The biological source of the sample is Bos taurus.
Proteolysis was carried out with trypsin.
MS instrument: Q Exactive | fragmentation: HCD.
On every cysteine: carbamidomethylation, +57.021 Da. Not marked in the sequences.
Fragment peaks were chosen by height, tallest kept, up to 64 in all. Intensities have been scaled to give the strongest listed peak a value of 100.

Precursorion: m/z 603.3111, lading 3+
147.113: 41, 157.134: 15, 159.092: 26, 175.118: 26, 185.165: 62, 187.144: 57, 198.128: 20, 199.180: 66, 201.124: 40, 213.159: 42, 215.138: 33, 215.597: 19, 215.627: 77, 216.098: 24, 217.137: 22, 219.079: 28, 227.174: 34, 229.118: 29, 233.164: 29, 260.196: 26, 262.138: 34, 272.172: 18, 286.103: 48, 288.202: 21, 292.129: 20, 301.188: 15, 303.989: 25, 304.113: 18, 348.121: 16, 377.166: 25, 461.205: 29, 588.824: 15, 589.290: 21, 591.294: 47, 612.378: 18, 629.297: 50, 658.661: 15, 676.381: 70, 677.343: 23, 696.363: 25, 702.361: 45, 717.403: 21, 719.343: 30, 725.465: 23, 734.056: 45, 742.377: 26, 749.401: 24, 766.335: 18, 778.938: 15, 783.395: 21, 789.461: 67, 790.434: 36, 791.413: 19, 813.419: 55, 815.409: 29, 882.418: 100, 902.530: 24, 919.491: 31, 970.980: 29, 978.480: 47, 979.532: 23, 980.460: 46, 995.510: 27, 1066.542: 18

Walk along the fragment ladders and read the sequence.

The neutral mass is 1806.911 Da for the 3+ precursor at m/z 603.3111.

The y series is read from the C-terminus and starts from water plus a proton (19.018):
y1 147.113: +128.095 = K
y2 262.138: +115.025 = D
y3 377.166: +115.028 = D
y5 591.294: +214.128 = possibly L/I + T (order not shown)
y6 719.343: +128.049 = Q
y7 882.418: +163.075 = Y
y8 995.510: +113.092 = L/I
y9 1066.542: +71.032 = A
What remains between the final y ion and the whole peptide (MH+)? 741.38 = unidentified residues

With a proton (1.007) as the starting point, the b ladder from the N-terminus reads:
b2 219.079: +218.072 = possibly A + M(+15.99), or M + S (order not shown)
b3 348.121: +129.042 = E
b4 461.205: +113.084 = L/I
b6 629.297: +168.092 = possibly A + P (order not shown)
b7 742.377: +113.080 = L/I
b8 813.419: +71.042 = A

Together the steps give <218.072>EL<168.092>LALYQ<214.128>DDK, with each open stretch written as its mass. Read L as L or I.

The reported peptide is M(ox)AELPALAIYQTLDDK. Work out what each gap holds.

218.072 = M(ox)A (calculated 218.073)
168.092 = PA (calculated 168.090)
214.128 = TL (calculated 214.132)
Its calculated mass is 1806.907 Da, and the precursor gives 1806.911.

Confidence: 99%
Peak assignments: y1+ 147.11 | b2+ 219.08 | y2+ 262.14 | b3+ 348.12 | y3+ 377.17 | b4+ 461.21 | y5+ 591.29 | b6+ 629.30 | y6+ 719.34 | b7+ 742.38 | b8+ 813.42 | y7+ 882.42 | y8-NH3+ 978.48 | y8+ 995.51 | y9+ 1066.54